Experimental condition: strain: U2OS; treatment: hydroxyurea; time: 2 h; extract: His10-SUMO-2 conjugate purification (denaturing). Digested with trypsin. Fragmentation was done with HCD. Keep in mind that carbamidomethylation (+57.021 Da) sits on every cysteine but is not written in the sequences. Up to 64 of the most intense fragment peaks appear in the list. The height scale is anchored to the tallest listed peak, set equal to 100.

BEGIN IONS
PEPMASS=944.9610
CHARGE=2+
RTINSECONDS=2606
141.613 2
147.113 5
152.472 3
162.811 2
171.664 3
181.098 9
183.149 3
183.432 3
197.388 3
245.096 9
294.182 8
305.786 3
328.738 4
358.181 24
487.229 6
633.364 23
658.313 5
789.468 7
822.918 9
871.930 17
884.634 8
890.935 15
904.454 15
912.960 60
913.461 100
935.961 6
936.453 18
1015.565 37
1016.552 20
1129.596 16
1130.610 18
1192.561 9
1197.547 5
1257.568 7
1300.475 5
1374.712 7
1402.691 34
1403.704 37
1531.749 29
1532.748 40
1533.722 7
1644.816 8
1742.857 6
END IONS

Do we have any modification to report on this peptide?
Yes: oxidation on M1.

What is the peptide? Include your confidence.
  M[+15.9949]PIEGSENPERPFLEK, 99%

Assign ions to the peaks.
[(147.113, "y1"), (181.098, "b2-CH4SO"), (245.096, "b2"), (294.182, "b3-CH4SO"), (358.181, "b3"), (487.229, "b4"), (633.364, "y5"), (789.468, "y6"), (822.918, "y14(2+)"), (912.960, "precursor-CH4SO(2+)"), (913.461, "precursor-CH4SO(2+) isotope"), (935.961, "precursor-H2O(2+)"), (936.453, "precursor-NH3(2+)"), (1015.565, "y8"), (1129.596, "y9"), (1192.561, "b11-CH4SO"), (1402.691, "y12"), (1403.704, "y12 isotope"), (1531.749, "y13"), (1532.748, "y13 isotope"), (1644.816, "y14")]

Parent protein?
Cyclin-T1 (CCNT1, O60563), residues 439 to 454.